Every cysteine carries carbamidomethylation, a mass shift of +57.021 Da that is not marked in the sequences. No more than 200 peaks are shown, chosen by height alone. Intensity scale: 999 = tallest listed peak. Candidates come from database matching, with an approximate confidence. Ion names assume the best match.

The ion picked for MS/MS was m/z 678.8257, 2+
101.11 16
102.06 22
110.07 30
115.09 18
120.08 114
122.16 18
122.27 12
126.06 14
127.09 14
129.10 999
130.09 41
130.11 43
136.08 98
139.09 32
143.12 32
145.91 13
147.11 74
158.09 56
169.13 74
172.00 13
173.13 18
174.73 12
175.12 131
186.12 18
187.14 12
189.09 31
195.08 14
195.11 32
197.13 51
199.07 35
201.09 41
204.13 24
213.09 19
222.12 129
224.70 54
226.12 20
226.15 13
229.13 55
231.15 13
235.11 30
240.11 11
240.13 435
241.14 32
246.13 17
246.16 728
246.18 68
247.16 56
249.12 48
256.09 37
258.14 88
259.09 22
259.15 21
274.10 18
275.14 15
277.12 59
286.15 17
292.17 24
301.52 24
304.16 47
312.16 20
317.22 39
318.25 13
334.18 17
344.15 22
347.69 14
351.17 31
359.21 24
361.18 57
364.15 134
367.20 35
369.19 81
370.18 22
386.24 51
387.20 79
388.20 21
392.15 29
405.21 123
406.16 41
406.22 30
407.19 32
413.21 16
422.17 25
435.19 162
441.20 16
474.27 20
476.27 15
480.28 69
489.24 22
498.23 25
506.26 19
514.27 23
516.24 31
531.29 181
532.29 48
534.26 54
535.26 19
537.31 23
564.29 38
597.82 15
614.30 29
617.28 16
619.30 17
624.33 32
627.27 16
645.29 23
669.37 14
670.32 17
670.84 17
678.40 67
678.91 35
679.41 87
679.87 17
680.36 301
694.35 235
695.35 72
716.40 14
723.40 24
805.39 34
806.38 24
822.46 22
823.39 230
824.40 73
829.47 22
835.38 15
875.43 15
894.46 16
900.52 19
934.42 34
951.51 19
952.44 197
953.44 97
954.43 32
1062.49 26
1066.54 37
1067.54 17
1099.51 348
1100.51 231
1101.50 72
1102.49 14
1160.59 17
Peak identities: y(2) = 246.16; b(2)-18 = 240.13; y(9) = 1099.51; y(6) = 694.35; y(9) M+1 = 1100.51; y(7) = 823.39; y(8) = 952.44; y(5) = 531.29; y(1) = 175.12; b(3) = 405.21; F immonium = 120.08; Y immonium = 136.08; y(8) M+1 = 953.44; b(2) = 258.14; b(3)-18 = 387.20; y(7) M+1 = 824.40; y(6) M+1 = 695.35; internal FE = 277.12; y(3) = 361.18; y(1)-17 = 158.09; y(2) M+1 = 247.16; y(2)-17 = 229.13; b(4) = 534.26; internal FE-28 = 249.12; y(5) M+1 = 532.29; internal FEE = 406.16; y(8)-18 = 934.42; y(7)-18 = 805.39; b(2)-18 M+1 = 241.14; y(8) M+2 = 954.43; b(4)-18 = 516.24; b(3) M+1 = 406.22; y(10)^2 = 614.30; b(5)-18 = 645.29; a(1) = 102.06; y(3)-17 = 344.15; internal EE = 259.09; b(3)-18 M+1 = 388.20; b(2) M+1 = 259.15; y(4) = 474.27; a(4) = 506.26; internal YGL = 334.18; prec-17^2 = 670.32; K immonium = 101.11
Proposed sequence: EKFEEYGLDAR
Reliability: very strong
Mods: none
Formula: C60H89N15O21
Theoretical neutral mass: 1355.6357 Da
Error: +0.8 ppm
Organism: Streptomyces peucetius
Order not fixed by the main ion series: none

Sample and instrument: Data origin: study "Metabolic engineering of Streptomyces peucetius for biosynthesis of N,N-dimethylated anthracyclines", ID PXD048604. The biological material was derived from Streptomyces peucetius subsp. caesius. The enzyme used for digestion was trypsin. The instrument was Q Exactive HF, and the fragmentation method was HCD.